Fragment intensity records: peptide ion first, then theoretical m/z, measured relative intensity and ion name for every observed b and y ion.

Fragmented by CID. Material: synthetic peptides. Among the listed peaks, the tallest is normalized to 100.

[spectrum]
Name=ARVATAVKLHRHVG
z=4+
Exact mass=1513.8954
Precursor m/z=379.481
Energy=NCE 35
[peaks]
175.108,8 <y2>; 199.629,3 <b4++>; 228.146,8 <b2>; 234.638,2 <y4++>; 250.153,7 <b5++>;
282.840,2 <y7+++>; 285.672,2 <b6++>; 303.167,3 <y5++>; 312.167,4 <y3>; 315.863,15 <y8+++>;
327.214,16 <b3>; 335.206,1 <b7++>; 339.542,31 <y9+++>; 349.886,33 <b10+++>; 359.709,10 <y6++>;
373.224,6 <y10+++>; 396.904,4 <y11+++>; 398.251,32 <b4>; 399.253,7 <b8++>; 401.919,4 <b11+++>;
423.756,34 <y7++>; 429.926,2 <y12+++>; 447.606,100 <b12+++>; 455.795,6 <b9++>; 468.268,5 <y4>;
473.291,83 <y8++>; 480.628,17 <b13+++>; 481.960,7 <y13+++>; 499.299,14 <b5>; 508.809,81 <y9++>;
524.325,2 <b10++>; 559.333,67 <y10++>; 570.336,11 <b6>; 594.852,2 <y11++>; 602.375,1 <b11++>;
605.327,6 <y5>; 669.404,2 <b7>; 718.411,5 <y6>

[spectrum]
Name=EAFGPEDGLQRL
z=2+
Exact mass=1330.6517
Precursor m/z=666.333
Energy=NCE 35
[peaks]
201.087,2 <b2>; 288.203,15 <y2>; 348.155,4 <b3>; 405.177,3 <b4>; 416.262,18 <y3>;
464.248,23 <y8++>; 492.759,31 <y9++>; 529.346,4 <y4>; 566.293,100 <y10++>; 586.367,19 <y5>;
600.786,18 <b11++>; 601.812,9 <y11++>; 631.272,4 <b6>; 701.394,17 <y6>; 746.299,4 <b7>;
830.437,2 <y7>; 916.405,3 <b9>; 927.489,23 <y8>; 984.511,22 <y9>; 1044.463,2 <b10>;
1131.579,2 <y10>

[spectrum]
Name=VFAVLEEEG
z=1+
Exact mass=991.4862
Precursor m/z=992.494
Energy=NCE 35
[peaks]
530.334,6 <b5>; 576.251,4 <y5>; 659.376,11 <b6>; 675.320,6 <y6>; 746.357,3 <y7>;
788.419,27 <b7>; 893.425,2 <y8>; 917.461,100 <b8>

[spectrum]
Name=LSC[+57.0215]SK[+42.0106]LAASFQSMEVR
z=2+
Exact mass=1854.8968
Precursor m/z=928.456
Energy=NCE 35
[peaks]
274.187,4 <y2>; 403.230,14 <y3>; 480.745,2 <b9++>; 492.234,2 <y8++>; 527.753,1 <y9++>;
534.270,10 <y4>; 554.279,2 <b10++>; 563.271,2 <y10++>; 618.292,14 <b5>; 621.302,30 <y5>;
704.866,5 <y12++>; 727.344,4 <b13++>; 731.376,24 <b6>; 748.382,3 <y13++>; 749.361,30 <y6>;
802.413,27 <b7>; 828.398,22 <y14++>; 841.400,7 <b15++>; 871.914,15 <y15++>; 873.450,35 <b8>;
896.429,48 <y7>; 960.482,7 <b9>; 983.461,100 <y8>; 1054.499,74 <y9>; 1107.550,7 <b10>;
1125.536,65 <y10>; 1235.609,15 <b11>; 1238.620,32 <y11>; 1322.641,6 <b12>; 1408.725,4 <y12>;
1453.681,8 <b13>; 1495.757,5 <y13>; 1582.724,6 <b14>; 1681.792,9 <b15>

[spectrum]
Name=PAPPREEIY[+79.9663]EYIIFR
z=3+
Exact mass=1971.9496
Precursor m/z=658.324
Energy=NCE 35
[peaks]
322.187,2 <y2>; 435.271,6 <y3>; 445.740,1 <b8++>; 548.355,6 <y4>; 567.255,2 <b9++>;
598.791,2 <y8++>; 631.776,7 <b10++>; 711.419,3 <y5>; 713.308,2 <b11++>; 769.850,1 <b12++>;
805.884,2 <y11++>; 840.461,2 <y6>; 854.411,10 <y12++>; 902.937,100 <y13++>; 938.456,8 <y14++>;
1083.491,2 <y7>

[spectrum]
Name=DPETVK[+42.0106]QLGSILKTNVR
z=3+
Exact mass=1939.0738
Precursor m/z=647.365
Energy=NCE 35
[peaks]
194.619,2 <y3++>; 213.087,4 <b2>; 342.130,10 <b3>; 356.679,1 <b6++>; 365.732,2 <y6++>;
388.230,2 <y3>; 422.274,2 <y7++>; 443.177,11 <b4>; 465.790,10 <y8++>; 489.278,7 <y4>;
494.301,13 <y9++>; 505.761,2 <b9++>; 542.246,8 <b5>; 550.843,16 <y10++>; 605.819,2 <b11++>;
614.872,40 <y11++>; 617.373,7 <y5>; 699.925,94 <y12++>; 712.351,9 <b6>; 730.457,5 <y6>;
749.459,77 <y13++>; 776.933,2 <b14++>; 799.983,100 <y14++>; 840.410,10 <b7>; 864.504,36 <y15++>;
883.488,3 <b16++>; 953.494,3 <b8>; 987.595,1 <y9>; 1010.515,3 <b9>; 1097.547,1 <b10>;
1323.715,1 <b12>

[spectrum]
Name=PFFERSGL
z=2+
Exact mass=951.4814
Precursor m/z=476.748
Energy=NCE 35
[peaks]
216.632,41 <y4++>; 245.128,29 <b2>; 339.174,2 <b5++>; 354.687,1 <y6++>; 382.690,2 <b6++>;
392.197,5 <b3>; 411.201,5 <b7++>; 428.222,3 <y7++>; 432.257,6 <y4>; 521.239,2 <b4>;
561.299,15 <y5>; 677.341,2 <b5>; 708.367,100 <y6>; 821.394,1 <b7>; 855.436,19 <y7>

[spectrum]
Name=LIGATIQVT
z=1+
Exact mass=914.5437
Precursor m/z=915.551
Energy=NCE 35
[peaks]
284.197,1 <b3>; 355.234,2 <b4>; 456.282,4 <b5>; 569.366,5 <b6>; 689.383,9 <y7>;
697.424,25 <b7>; 796.493,100 <b8>; 802.467,1 <y8>

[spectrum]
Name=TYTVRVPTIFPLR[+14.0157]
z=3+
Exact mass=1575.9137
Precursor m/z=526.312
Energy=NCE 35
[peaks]
265.118,23 <b2>; 273.674,8 <y4++>; 330.216,2 <y5++>; 360.706,2 <b6++>; 366.166,3 <b3>;
399.271,16 <y3>; 409.232,1 <b7++>; 429.266,7 <y7++>; 459.756,2 <b8++>; 478.800,1 <y8++>;
516.298,9 <b9++>; 546.340,14 <y4>; 556.851,5 <y9++>; 589.832,6 <b10++>; 606.385,12 <y10++>;
656.909,100 <y11++>; 659.424,4 <y5>; 720.404,4 <b6>; 738.440,2 <y12++>; 760.472,2 <y6>;
857.524,1 <y7>; 918.504,1 <b8>; 1031.588,2 <b9>

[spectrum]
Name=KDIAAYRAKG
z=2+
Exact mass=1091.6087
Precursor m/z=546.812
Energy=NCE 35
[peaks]
204.134,2 <y2>; 244.129,8 <b2>; 275.171,3 <y3>; 333.190,1 <y6++>; 357.213,8 <b3>;
368.709,3 <y7++>; 409.730,6 <b7++>; 425.251,7 <y8++>; 428.250,8 <b4>; 431.272,10 <y4>;
445.248,5 <b8++>; 482.764,28 <y9++>; 499.287,19 <b5>; 509.296,100 <b9++>; 594.336,15 <y5>;
662.351,8 <b6>; 665.373,25 <y6>; 736.410,32 <y7>; 818.452,3 <b7>; 849.494,29 <y8>;
889.489,9 <b8>; 964.521,32 <y9>